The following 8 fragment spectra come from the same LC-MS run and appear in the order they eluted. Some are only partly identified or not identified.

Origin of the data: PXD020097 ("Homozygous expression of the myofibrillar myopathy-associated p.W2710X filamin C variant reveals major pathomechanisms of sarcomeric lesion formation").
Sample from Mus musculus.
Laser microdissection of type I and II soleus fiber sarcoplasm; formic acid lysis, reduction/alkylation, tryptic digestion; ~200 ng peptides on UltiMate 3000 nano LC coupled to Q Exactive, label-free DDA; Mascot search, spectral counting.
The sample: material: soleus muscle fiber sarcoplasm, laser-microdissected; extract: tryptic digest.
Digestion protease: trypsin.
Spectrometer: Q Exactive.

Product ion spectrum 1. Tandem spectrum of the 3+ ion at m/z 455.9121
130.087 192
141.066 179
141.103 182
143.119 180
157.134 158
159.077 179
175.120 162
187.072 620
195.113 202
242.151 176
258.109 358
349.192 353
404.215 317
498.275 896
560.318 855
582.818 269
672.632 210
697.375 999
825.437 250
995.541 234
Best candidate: ADAIGIQHAK[Formyl]ASR [75%]; alternatively ADAIGIQHAKAS[Formyl]R [10%]
Localization is not certain.
Fragment matches, assuming the first:
a2	159.077
y1	175.120
b2	187.072
int. IQ	242.151
b3	258.109
y6++	349.192
y7-H2O++	404.215
y9++	498.275
y5	560.318
y6	697.375
y7	825.437
y9	995.541

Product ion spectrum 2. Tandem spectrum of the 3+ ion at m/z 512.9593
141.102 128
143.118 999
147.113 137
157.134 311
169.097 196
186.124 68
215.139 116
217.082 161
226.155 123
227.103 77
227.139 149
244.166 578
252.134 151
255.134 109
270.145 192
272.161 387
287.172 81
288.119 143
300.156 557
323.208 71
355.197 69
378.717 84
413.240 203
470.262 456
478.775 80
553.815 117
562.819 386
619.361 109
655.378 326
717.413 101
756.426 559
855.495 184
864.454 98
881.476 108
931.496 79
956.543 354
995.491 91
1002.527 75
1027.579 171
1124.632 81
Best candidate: ALDLTMRHQ[Deamidated]ILPK [45%]
Fragment matches:
y1	147.113
a2	157.134
y2-H2O	226.155
y2-NH3	227.139
y2	244.166
a3	272.161
b3	300.156
b4	413.240
y9-H2O++	553.815
y9++	562.819
y10++	619.361
y9	1124.632

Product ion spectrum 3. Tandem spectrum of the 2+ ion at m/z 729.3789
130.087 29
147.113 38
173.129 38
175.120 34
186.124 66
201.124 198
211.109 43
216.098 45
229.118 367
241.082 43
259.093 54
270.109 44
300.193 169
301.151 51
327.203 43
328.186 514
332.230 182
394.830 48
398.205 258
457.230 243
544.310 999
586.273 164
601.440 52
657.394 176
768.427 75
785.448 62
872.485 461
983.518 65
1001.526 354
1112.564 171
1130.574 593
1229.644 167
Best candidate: [Formyl]-SLVEESQLPDGKK [90%]
Backbone bonds with an ion: 9 of 12
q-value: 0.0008
Fragment matches:
y1-NH3	130.087
y1	147.113
int. GK	186.124
a2	201.124
b2-H2O	211.109
int. SQ	216.098
b2	229.118
int. EE-H2O	241.082
int. EE	259.093
int. PDG	270.109
a3	300.193
int. DGK	301.151
b3	328.186
y3	332.230
int. PDGK	398.205
b4	457.230
y5	544.310
b5	586.273
y6	657.394
y7-NH3	768.427
y7	785.448
y8	872.485
y9-H2O	983.518
y9	1001.526
y10-H2O	1112.564
y10	1130.574
y11	1229.644

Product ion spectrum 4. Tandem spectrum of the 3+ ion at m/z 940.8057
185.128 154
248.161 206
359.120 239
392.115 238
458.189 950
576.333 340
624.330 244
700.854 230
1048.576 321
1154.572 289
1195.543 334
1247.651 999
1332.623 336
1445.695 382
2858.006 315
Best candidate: ALQEAHQQTLD[Dehydrated]DLQAEEDKVNTLTK [15%]; alternatively ALQEAHQQTLDD[Dehydrated]LQAEEDKVNTLTK [15%]; alternatively ALQEAHQQT[Dehydrated]LDDLQAEEDKVNTLTK [5%]
Localization is not certain.
Fragment matches, assuming the first:
b2	185.128
y2	248.161
int. QAEE	458.189
y5	576.333
y11++	624.330
y20++	1154.572
y11	1247.651
b12	1332.623
b13	1445.695

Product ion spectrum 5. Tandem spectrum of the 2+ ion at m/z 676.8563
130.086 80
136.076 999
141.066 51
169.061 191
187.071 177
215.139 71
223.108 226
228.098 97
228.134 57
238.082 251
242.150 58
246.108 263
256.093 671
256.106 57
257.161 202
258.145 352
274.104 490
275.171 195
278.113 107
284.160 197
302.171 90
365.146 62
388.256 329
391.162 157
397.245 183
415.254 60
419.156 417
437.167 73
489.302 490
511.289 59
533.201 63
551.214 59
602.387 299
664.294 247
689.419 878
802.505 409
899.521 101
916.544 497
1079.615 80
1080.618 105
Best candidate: [Formyl]-SASYNLSLTLQK [90%]
Backbone bonds with an ion: 9 of 11
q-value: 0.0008
Fragment matches:
y1-NH3	130.086
imm. Y	136.076
b2-H2O	169.061
b2	187.071
int. LT	215.139
int. NL	228.134
int. LQ	242.150
a3	246.108
b3-H2O	256.093
y2-H2O	257.161
y2-NH3	258.145
b3	274.104
y2	275.171
int. YN	278.113
int. SLT-H2O	284.160
int. SLT	302.171
int. SYN	365.146
y3	388.256
int. LSLT	415.254
b4-H2O	419.156
b4	437.167
y4	489.302
b5-H2O	533.201
b5	551.214
y5	602.387
b6	664.294
y6	689.419
y7	802.505
y8-NH3	899.521
y8	916.544
y9	1079.615
y9 iso1	1080.618

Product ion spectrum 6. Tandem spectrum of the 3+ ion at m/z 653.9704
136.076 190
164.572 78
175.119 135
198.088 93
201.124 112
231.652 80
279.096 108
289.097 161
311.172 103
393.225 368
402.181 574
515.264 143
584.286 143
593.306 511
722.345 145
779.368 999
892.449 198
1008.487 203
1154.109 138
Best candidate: [Carbamidomethyl]-AC[Carbamidomethyl]LISMGYDLGEAEFAR [90%]
Backbone bonds with an ion: 9 of 16
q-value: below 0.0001
Fragment matches:
imm. Y	136.076
y1	175.119
int. IS	201.124
int. YD	279.096
b2	289.097
y3	393.225
b3	402.181
b4	515.264
b5-H2O	584.286
y5	593.306
y6	722.345
y7	779.368
y8	892.449

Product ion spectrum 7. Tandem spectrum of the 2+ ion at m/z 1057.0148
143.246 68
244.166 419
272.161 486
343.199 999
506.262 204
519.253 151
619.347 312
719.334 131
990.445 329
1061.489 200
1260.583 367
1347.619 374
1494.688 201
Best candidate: [Carbamidomethyl]-TLAYLFSGAAAAAEAESGGGGGK [35%]
Fragment matches:
a2	244.166
b2	272.161
b3	343.199
b4	506.262
y7	519.253
b5	619.347
y9	719.334
y12	990.445
y13	1061.489
y16	1260.583
y17	1347.619
y18	1494.688

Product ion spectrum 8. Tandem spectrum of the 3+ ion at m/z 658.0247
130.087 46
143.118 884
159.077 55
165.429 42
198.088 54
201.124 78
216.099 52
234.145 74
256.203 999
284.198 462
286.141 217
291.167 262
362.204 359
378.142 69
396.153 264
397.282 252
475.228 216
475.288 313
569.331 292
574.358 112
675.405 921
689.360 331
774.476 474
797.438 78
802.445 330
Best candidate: [Carbamidomethyl]-IILDGLDADNTVTVIAGSK [70%]
Fragment matches:
y1-NH3	130.087
a1	143.118
int. NT-H2O	198.088
int. TV	201.124
int. NT	216.099
y2	234.145
a2	256.203
b2	284.198
int. LDG	286.141
y3	291.167
y4	362.204
b3	397.282
y5	475.288
b5	569.331
y6	574.358
y7	675.405
y8	774.476
b7	797.438